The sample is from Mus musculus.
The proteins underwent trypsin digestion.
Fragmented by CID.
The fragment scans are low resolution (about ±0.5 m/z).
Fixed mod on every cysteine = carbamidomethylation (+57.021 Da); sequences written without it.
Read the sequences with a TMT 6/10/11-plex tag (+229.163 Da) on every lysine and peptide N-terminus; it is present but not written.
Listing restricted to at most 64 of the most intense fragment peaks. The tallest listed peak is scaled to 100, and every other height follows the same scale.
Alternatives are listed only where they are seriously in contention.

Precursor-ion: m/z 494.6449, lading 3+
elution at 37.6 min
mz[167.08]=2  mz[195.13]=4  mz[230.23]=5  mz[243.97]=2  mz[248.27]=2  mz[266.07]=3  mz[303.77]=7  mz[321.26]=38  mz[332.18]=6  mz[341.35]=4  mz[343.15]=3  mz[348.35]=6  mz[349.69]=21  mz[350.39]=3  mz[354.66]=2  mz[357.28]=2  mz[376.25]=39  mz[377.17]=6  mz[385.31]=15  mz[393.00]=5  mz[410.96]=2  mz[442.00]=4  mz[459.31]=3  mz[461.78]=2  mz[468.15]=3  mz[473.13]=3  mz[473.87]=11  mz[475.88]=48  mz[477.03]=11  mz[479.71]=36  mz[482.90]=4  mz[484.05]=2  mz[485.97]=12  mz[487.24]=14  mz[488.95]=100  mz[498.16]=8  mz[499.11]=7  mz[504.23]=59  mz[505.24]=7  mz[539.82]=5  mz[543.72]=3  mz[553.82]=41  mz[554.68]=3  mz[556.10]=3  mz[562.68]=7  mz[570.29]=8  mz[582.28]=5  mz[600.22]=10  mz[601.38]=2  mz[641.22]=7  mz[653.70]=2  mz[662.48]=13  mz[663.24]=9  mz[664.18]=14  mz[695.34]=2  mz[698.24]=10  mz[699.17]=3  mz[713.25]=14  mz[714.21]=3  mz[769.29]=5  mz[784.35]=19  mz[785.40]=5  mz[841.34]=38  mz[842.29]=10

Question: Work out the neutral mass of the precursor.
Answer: From (m/z − 1.00728) × 3 we get 1480.913 Da.

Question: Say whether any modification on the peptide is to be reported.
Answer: Nope.

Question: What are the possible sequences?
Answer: IGVTLAGHQK
Assignment confidence: almost certain, 99%

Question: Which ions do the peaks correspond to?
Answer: 321.26 y3^2+ | 343.15 b1 | 349.69 y4^2+ | 376.25 y1 | 377.17 y1 M+1 | 385.31 y5^2+ | 487.24 y2-17 | 504.23 y2 | 505.24 y2 M+1 | 553.82 b9^2+ | 570.29 y9^2+ | 582.28 b4-18 | 600.22 b4 | 601.38 b4 M+1 | 641.22 y3 | 695.34 b5-18 | 698.24 y4 | 699.17 y4 M+1 | 713.25 b5 | 714.21 b5 M+1 | 769.29 y5 | 784.35 b6 | 785.40 b6 M+1 | 841.34 b7 | 842.29 b7 M+1

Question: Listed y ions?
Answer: y1, y2, y3, y4, y5 and y9.

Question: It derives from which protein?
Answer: Ephrin type-B receptor 1 (Ephb1, Q8CBF3), residues 954 to 963; number of other genes with the same peptide: 2.